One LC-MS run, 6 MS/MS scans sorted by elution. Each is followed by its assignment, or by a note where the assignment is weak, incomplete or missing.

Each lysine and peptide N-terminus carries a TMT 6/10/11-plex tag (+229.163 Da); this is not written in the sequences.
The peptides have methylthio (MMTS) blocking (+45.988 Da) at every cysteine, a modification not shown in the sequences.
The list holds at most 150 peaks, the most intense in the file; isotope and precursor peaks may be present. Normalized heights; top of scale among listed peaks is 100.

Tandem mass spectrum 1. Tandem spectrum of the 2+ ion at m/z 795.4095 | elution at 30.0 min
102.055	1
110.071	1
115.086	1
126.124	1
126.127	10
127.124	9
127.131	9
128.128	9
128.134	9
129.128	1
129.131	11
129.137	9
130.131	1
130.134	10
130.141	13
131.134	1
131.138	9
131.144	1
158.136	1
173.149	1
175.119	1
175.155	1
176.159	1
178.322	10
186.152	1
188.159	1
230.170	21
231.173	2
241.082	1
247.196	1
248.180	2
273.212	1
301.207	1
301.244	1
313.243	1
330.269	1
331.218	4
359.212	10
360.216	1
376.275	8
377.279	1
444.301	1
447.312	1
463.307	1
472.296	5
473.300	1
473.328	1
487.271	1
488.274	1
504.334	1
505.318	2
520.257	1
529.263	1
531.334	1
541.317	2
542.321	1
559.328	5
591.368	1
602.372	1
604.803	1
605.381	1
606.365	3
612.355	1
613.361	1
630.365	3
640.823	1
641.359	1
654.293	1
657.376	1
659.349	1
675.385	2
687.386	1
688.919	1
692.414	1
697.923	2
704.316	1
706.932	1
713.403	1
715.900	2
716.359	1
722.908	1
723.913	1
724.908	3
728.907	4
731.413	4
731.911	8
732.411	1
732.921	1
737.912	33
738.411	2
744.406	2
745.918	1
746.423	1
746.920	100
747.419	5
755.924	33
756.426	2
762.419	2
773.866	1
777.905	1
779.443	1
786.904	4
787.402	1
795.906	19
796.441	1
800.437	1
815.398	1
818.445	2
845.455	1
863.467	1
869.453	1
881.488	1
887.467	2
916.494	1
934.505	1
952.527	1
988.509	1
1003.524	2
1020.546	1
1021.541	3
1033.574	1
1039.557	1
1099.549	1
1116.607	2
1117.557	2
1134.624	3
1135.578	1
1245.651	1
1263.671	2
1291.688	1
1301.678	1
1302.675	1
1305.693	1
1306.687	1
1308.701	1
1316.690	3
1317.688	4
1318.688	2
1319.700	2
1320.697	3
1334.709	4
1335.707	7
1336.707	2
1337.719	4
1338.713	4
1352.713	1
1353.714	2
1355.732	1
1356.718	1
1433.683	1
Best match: ELSATSS(+79.97)TQK
P(correct): 0.70
Lower-ranked matches: ELSATSST(+79.97)QK, probability 0.20; ELSATS(+79.97)STQK, probability 0.05
Protein's organism: Mus musculus
Fragment assignments (top candidate): y1 376.275 | y2 504.334 | y3 605.381 | b1 359.212 | b2 472.296 | b3 559.328 | b4 630.365 | b5 731.413 | b6 818.445 | y8-98 1020.546 | b3-18 541.317 | b4-18 612.355 | b5-18 713.403 | b6-18 800.437 | b7-98 887.467 | b8-98 988.509 | a1 331.218 | a2 444.301 | a3 531.334 | a4 602.372 | p-98(2+) 746.423 | p-17(2+) 786.904 | imm E 102.055 | tag ion 230.170 | reporter ion 126.124 | reporter ion 126.127 | reporter ion 127.124 | reporter ion 127.131 | reporter ion 128.128 | reporter ion 128.134 | reporter ion 129.128 | reporter ion 129.131 | reporter ion 129.137 | reporter ion 130.131 | reporter ion 130.134 | reporter ion 130.141 | reporter ion 131.134 | reporter ion 131.138 | reporter ion 131.144 | tag ion iso1 231.173 | b1 iso1 360.216 | y1 iso1 377.279 | b2 iso1 473.300 | b3-18 iso1 542.321 | b4-18 iso1 613.361 | b5 iso1 732.411 | p-17(2+) iso1 787.402

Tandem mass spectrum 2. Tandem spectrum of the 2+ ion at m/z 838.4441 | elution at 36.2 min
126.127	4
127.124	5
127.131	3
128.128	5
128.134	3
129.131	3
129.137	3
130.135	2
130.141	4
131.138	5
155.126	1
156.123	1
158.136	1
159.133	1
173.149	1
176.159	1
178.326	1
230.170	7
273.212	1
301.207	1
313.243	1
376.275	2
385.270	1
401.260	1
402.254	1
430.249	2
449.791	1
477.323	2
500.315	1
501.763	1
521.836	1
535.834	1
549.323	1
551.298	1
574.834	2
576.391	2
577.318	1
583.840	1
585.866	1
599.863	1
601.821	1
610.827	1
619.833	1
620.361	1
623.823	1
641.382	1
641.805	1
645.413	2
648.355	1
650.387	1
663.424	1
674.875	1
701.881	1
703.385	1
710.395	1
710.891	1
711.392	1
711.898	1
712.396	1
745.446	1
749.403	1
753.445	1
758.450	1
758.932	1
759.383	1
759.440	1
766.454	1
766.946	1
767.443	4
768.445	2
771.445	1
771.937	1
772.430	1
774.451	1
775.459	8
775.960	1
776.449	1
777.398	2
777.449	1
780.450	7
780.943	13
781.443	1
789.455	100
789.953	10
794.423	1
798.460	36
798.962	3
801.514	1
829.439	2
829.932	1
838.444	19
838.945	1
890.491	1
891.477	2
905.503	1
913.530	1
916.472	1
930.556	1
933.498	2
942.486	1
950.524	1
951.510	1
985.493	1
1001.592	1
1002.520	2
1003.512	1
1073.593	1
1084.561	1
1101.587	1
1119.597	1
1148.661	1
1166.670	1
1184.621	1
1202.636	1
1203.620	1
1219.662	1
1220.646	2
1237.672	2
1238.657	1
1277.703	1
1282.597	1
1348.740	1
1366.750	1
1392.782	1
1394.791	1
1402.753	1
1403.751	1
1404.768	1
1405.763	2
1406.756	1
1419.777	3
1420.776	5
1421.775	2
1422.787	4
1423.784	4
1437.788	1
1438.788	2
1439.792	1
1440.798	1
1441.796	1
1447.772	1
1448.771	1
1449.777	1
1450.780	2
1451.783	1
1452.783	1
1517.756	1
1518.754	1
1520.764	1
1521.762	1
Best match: AEFAERS(+79.97)VTK
P(correct): 0.99
Molecular formula: C65[13C]8H121N16[15N]2O24P; Matched intensity: 59%; Backbone bonds with an ion: 9 of 9; Protein's organism: Mus musculus
Fragment assignments: y1 376.275 | y2 477.323 | y3 576.391 | y8(2+) 623.823 | b1 301.207 | b2 430.249 | b3 577.318 | b4 648.355 | b5 777.398 | b6 933.498 | y4-98 645.413 | y5-98 801.514 | y5-98(2+) 401.260 | y6-98 930.556 | y7-98 1001.592 | y8-98 1148.661 | y8-98(2+) 574.834 | y9-98 1277.703 | b5-18 759.383 | b6-17 916.472 | b7-98 1002.520 | b7-98(2+) 501.763 | b8-98 1101.587 | b8-98(2+) 551.298 | b9-98 1202.636 | b9-18 1282.597 | b9-98(2+) 601.821 | b9-18(2+) 641.805 | a1 273.212 | a2 402.254 | a3 549.323 | a4 620.361 | a5 749.403 | a6 905.503 | p-98(2+) 789.455 | p-18(2+) 829.439 | p(2+) 838.444 | tag ion 230.170 | reporter ion 126.127 | reporter ion 127.124 | reporter ion 127.131 | reporter ion 128.128 | reporter ion 128.134 | reporter ion 129.131 | reporter ion 129.137 | reporter ion 130.135 | reporter ion 130.141 | reporter ion 131.138 | p-98(2+) iso1 789.953 | p(2+) iso1 838.945

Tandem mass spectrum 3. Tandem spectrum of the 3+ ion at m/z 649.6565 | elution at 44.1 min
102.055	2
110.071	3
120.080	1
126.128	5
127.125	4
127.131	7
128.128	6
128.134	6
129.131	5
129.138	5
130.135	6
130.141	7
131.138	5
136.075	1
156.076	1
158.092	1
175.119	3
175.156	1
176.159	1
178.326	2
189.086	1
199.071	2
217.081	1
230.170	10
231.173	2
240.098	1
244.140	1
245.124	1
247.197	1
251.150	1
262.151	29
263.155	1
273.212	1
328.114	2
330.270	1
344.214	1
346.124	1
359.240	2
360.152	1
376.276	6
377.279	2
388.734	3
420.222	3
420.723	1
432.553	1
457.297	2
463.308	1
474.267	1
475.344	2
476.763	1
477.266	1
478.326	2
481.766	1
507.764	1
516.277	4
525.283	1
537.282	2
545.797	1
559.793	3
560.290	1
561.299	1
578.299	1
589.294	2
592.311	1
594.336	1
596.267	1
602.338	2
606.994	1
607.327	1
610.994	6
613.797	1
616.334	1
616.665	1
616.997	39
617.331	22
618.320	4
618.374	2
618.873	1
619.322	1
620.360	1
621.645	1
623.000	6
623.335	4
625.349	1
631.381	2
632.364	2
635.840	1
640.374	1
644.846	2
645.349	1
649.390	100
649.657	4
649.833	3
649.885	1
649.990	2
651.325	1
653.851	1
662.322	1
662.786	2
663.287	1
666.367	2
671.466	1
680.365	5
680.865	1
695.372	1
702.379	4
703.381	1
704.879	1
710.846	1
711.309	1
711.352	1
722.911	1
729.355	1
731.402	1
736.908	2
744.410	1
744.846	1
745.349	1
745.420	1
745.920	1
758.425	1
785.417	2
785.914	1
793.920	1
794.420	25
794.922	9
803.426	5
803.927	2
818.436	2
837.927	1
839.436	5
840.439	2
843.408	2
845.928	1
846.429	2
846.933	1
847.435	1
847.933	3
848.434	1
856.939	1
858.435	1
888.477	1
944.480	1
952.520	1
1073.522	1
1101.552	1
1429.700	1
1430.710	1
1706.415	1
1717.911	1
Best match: NLYREGS(+79.97)SIGAIDSR
P(correct): 0.98
Molecular formula: C76[13C]4H133N23[15N]O30P; Matched intensity: 50%; Backbone bonds with an ion: 11 of 14; Protein's organism: Mus musculus
Fragment assignments: y1 175.119 | y2 262.151 | y6 618.320 | y7 731.402 | y8 818.436 | b1 344.214 | b2 457.297 | b3 620.360 | b4(2+) 388.734 | b6(2+) 481.766 | b11(2+) 729.355 | b13(2+) 843.408 | y1-17 158.092 | y2-18 244.140 | y2-17 245.124 | y3-17 360.152 | y10-98 944.480 | y11-98 1073.522 | b5-17 888.477 | b7-98(2+) 516.277 | b8-98(2+) 559.793 | b9-98(2+) 616.334 | b10-98(2+) 644.846 | b11-98(2+) 680.365 | b12-98(2+) 736.908 | b13-98(2+) 794.420 | p-98(3+) 616.997 | p(3+) 649.657 | imm E 102.055 | imm Y 136.075 | tag ion 230.170 | reporter ion 126.128 | reporter ion 127.125 | reporter ion 127.131 | reporter ion 128.128 | reporter ion 128.134 | reporter ion 129.131 | reporter ion 129.138 | reporter ion 130.135 | reporter ion 130.141 | reporter ion 131.138 | tag ion iso1 231.173 | y2 iso1 263.155 | b8-98(2+) iso1 560.290 | p-98(3+) iso1 617.331 | y6 iso1 619.322 | b10-98(2+) iso1 645.349 | p(3+) iso1 649.990 | b11-98(2+) iso1 680.865 | b13-98(2+) iso1 794.922

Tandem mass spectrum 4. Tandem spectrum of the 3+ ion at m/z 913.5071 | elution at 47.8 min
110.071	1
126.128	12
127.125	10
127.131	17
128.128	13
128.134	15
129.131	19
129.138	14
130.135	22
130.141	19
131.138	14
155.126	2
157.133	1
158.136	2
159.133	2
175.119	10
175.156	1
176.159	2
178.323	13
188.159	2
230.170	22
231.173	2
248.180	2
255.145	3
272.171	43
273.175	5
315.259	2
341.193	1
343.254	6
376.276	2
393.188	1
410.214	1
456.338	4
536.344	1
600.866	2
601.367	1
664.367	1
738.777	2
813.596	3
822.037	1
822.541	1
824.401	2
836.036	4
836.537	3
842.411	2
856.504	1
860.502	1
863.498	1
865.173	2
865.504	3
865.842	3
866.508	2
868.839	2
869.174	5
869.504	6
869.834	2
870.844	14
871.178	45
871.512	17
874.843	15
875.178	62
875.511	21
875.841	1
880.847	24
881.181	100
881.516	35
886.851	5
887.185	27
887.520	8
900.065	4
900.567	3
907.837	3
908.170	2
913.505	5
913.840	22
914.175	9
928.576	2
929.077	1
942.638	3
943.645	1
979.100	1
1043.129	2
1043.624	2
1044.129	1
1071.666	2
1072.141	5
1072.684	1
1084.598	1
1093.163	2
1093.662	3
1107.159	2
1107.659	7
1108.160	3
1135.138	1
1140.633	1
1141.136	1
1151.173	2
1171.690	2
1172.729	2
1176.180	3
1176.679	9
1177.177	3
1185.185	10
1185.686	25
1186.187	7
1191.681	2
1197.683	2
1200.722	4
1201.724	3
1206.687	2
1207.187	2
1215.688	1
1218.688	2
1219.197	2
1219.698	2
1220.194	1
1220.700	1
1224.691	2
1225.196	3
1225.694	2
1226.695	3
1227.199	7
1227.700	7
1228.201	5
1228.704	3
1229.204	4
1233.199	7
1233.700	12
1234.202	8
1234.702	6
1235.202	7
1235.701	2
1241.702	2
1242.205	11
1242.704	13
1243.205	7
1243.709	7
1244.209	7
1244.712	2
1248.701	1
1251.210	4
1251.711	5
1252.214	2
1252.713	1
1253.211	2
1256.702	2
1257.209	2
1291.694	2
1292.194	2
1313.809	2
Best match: LLKEEELKQGTQGASS(+79.97)PR
P(correct): 0.98
Molecular formula: C107[13C]12H204N28[15N]3O39P; Matched intensity: 40%; Backbone bonds with an ion: 15 of 17; Protein's organism: Mus musculus
Fragment assignments: y1 175.119 | y2 272.171 | b1 343.254 | b2 456.338 | b3 813.596 | b4 942.638 | b5(2+) 536.344 | b6 1200.722 | b6(2+) 600.866 | b7 1313.809 | b8(2+) 836.036 | b9(2+) 900.065 | b10(2+) 928.576 | b11(2+) 979.100 | b12(2+) 1043.129 | b14(2+) 1107.159 | y2-17 255.145 | y3-98 341.193 | y9-98 842.411 | y11-98(2+) 664.367 | b16-98(2+) 1185.185 | b17-98(2+) 1233.700 | a1 315.259 | a6 1172.729 | p-98(3+) 880.847 | p-17(3+) 907.837 | p(3+) 913.505 | tag ion 230.170 | reporter ion 126.128 | reporter ion 127.125 | reporter ion 127.131 | reporter ion 128.128 | reporter ion 128.134 | reporter ion 129.131 | reporter ion 129.138 | reporter ion 130.135 | reporter ion 130.141 | reporter ion 131.138 | tag ion iso1 231.173 | y2 iso1 273.175 | b6(2+) iso1 601.367 | b8(2+) iso1 836.537 | b9(2+) iso1 900.567 | p-17(3+) iso1 908.170 | b10(2+) iso1 929.077 | b4 iso1 943.645 | b12(2+) iso1 1043.624 | b12(2+) iso2 1044.129 | b16-98(2+) iso1 1185.686 | b16-98(2+) iso2 1186.187 | b6 iso1 1201.724 | b17-98(2+) iso1 1234.202 | b17-98(2+) iso2 1234.702 | b17-98(2+) iso3 1235.202

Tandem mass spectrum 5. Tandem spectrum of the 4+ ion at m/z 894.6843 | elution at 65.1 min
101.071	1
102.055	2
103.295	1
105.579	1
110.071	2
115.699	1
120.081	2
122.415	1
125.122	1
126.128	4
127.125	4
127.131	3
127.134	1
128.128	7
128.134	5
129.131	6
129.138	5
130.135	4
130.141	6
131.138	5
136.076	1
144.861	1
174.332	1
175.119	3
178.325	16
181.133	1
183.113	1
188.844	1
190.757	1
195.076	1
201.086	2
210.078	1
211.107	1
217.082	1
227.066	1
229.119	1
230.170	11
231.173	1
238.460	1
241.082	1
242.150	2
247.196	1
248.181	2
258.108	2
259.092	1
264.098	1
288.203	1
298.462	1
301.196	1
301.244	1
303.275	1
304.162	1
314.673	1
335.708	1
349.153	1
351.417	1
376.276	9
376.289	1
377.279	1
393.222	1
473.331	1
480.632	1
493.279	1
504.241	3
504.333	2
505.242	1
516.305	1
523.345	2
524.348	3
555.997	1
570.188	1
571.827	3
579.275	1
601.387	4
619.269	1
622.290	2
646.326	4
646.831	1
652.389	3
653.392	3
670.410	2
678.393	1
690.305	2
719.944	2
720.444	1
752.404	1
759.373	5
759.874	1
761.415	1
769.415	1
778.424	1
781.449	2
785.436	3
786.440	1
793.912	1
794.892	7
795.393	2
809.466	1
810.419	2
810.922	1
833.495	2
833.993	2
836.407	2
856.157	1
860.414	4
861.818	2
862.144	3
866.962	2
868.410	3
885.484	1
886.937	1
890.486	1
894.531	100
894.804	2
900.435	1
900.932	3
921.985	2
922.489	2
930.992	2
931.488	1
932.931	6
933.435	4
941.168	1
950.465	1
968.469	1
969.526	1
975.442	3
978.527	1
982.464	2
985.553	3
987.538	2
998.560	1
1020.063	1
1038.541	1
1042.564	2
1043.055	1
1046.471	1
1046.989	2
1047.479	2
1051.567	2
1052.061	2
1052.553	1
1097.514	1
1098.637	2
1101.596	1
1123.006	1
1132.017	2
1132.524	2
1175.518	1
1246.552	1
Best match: EAPKEECPEAM(+15.99)EVETSVISIDS(+79.97)PQK
P(correct): 0.99
Molecular formula: C140[13C]12H251N31[15N]3O55PS3; Matched intensity: 35%; Backbone bonds with an ion: 12 of 24
Fragment assignments: y1 376.276 | y2 504.333 | y3 601.387 | y3(2+) 301.196 | b6(2+) 571.827 | b7(2+) 646.326 | b9(2+) 759.373 | b10(2+) 794.892 | b11(2+) 868.410 | b12(2+) 932.931 | b13(2+) 982.464 | b14(2+) 1046.989 | b15(2+) 1097.514 | y4-98 670.410 | y4-98(2+) 335.708 | y5-98 785.436 | y5-98(2+) 393.222 | y7-98 985.553 | y7-98(2+) 493.279 | y8-98 1098.637 | b16-18(2+) 1132.017 | imm Q 101.071 | imm E 102.055 | tag ion 230.170 | reporter ion 126.128 | reporter ion 127.125 | reporter ion 127.131 | reporter ion 127.134 | reporter ion 128.128 | reporter ion 128.134 | reporter ion 129.131 | reporter ion 129.138 | reporter ion 130.135 | reporter ion 130.141 | reporter ion 131.138 | tag ion iso1 231.173 | y1 iso1 377.279 | b7(2+) iso1 646.831 | b9(2+) iso1 759.874 | y5-98 iso1 786.440 | b10(2+) iso1 795.393 | b12(2+) iso1 933.435 | b16-18(2+) iso1 1132.524

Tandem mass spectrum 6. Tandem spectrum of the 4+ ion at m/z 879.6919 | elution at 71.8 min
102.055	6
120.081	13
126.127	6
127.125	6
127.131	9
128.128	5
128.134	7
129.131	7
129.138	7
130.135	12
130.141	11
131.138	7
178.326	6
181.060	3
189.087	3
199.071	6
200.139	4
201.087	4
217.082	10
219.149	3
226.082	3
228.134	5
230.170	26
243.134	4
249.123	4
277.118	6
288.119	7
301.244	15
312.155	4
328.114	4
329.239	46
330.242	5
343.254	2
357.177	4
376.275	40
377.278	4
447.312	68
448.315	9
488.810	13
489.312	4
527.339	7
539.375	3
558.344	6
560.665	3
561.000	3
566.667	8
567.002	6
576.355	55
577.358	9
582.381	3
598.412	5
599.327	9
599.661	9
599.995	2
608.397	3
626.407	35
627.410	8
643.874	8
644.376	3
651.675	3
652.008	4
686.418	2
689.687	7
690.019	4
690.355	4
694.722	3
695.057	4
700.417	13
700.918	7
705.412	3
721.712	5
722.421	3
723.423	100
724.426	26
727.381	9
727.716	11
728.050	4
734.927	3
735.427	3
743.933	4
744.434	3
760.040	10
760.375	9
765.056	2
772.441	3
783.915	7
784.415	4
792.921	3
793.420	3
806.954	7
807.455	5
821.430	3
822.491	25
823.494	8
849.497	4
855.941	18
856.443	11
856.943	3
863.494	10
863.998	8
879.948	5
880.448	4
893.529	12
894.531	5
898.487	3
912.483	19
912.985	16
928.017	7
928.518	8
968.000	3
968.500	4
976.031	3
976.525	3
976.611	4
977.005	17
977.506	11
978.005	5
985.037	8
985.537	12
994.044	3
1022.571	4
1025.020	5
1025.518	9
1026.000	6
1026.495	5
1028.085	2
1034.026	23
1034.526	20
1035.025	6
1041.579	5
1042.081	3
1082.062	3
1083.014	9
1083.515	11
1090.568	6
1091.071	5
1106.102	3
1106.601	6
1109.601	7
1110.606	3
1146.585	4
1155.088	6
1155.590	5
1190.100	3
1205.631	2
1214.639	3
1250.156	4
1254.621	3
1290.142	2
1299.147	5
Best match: VPTVPPRPGSS(+79.97)LSGS(+79.97)IENLESEAVFEAK
P(correct): 0.55
Lower-ranked matches: VPTVPPRPGS(+79.97)SLSGS(+79.97)IENLESEAVFEAK, probability 0.45
Protein's organism: Mus musculus
Fragment assignments (top candidate): y1 376.275 | y2 447.312 | y3 576.355 | y4 723.423 | y5 822.491 | y6 893.529 | y7 1022.571 | y8 1109.601 | b1 329.239 | b3 527.339 | b4 626.407 | b7 976.611 | b7(2+) 488.810 | b13(2+) 792.921 | b14(2+) 821.430 | b17(2+) 1026.000 | b18(2+) 1083.014 | y3-18 558.344 | y4-18 705.412 | b4-18 608.397 | b11-98(2+) 643.874 | b12-98(2+) 700.417 | b13-98(2+) 743.933 | b13-18(2+) 783.915 | b14-98(2+) 772.441 | b15-98(2+) 855.941 | b16-98(2+) 912.483 | b17-98(2+) 977.005 | b18-98(2+) 1034.026 | b19-98(2+) 1090.568 | b20-98(2+) 1155.088 | a1 301.244 | a4 598.412 | int(ES-28) 189.087 | int(ES-18) 199.071 | int(NL-28) 200.139 | int(EA) 201.087 | int(ES) 217.082 | int(NL) 228.134 | int(IE) 243.134 | int(FE-28) 249.123 | int(FE) 277.118 | int(SEA) 288.119 | int(IEN) 357.177 | imm E 102.055 | imm F 120.081 | tag ion 230.170 | reporter ion 126.127 | reporter ion 127.125 | reporter ion 127.131 | reporter ion 128.128 | reporter ion 128.134 | reporter ion 129.131 | reporter ion 129.138 | reporter ion 130.135 | reporter ion 130.141 | reporter ion 131.138 | b1 iso1 330.242 | y1 iso1 377.278 | y2 iso1 448.315 | b7(2+) iso1 489.312 | y3 iso1 577.358 | b4 iso1 627.410 | b11-98(2+) iso1 644.376 | b12-98(2+) iso1 700.918 | y4 iso1 724.426 | b13-98(2+) iso1 744.434 | b13-18(2+) iso1 784.415 | b13(2+) iso1 793.420 | y5 iso1 823.494 | b15-98(2+) iso1 856.443 | b15-98(2+) iso2 856.943 | y6 iso1 894.531 | b16-98(2+) iso1 912.985 | b17-98(2+) iso1 977.506 | b17-98(2+) iso2 978.005 | b17(2+) iso1 1026.495 | b18-98(2+) iso1 1034.526 | b18-98(2+) iso2 1035.025 | b18(2+) iso1 1083.515 | b19-98(2+) iso1 1091.071 | y8 iso1 1110.606 | b20-98(2+) iso1 1155.590

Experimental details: Taxonomy: Mus musculus. Sample details: strain: C57BL/6J; material: quadriceps muscle; extract: TiO2 phosphopeptide enrichment (acetyl-lysine flow-through); sex: female; mixed groups: young, aged, aged + Corylin, pooled reference. The proteins were cleaved with trypsin. MS instrument: Orbitrap Fusion Lumos.